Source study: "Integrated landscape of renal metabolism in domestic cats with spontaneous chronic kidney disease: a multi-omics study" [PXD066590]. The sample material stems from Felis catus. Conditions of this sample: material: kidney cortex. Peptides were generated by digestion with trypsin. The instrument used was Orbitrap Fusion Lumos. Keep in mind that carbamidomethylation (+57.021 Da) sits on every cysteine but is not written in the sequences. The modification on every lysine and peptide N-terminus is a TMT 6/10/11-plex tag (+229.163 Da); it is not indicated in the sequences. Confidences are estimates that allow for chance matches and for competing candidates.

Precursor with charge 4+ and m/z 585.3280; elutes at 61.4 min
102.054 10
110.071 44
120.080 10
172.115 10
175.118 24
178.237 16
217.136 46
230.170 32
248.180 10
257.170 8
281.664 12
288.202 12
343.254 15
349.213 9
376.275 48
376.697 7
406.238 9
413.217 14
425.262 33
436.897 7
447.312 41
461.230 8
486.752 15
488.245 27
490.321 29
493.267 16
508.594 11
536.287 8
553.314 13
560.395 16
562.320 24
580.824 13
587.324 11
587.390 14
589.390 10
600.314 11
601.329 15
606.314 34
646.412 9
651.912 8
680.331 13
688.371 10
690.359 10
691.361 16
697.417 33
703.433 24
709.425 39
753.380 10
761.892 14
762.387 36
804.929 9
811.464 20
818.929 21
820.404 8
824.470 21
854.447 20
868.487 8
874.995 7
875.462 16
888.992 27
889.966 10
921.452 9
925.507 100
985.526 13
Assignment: LFVGGIKEDTEEHHLR
Posterior probability: 50%
Other contenders: IFVGGIKEDTEEHHLR (confidence 50%)
Precursor neutral mass: 2337.283 Da
Ion assignments, assuming the first:
y1 175.118
y2 288.202
y3 425.262
y4 562.320
y4^2+ 281.664
y5 691.361
y6 820.404
y7 921.452
y7^2+ 461.230
y10^2+ 761.892
y13^2+ 875.462
b1 343.254
b2 490.321
b3 589.390
b4 646.412
b5 703.433
b7^2+ 587.390
b8^2+ 651.912
b9^2+ 709.425
b11^2+ 824.470
b12^2+ 888.992
y10-NH3^2+ 753.380
precursor-H2O^4+ 580.824
immonium E 102.054
immonium H 110.071
immonium F 120.080
cleaved tag 230.170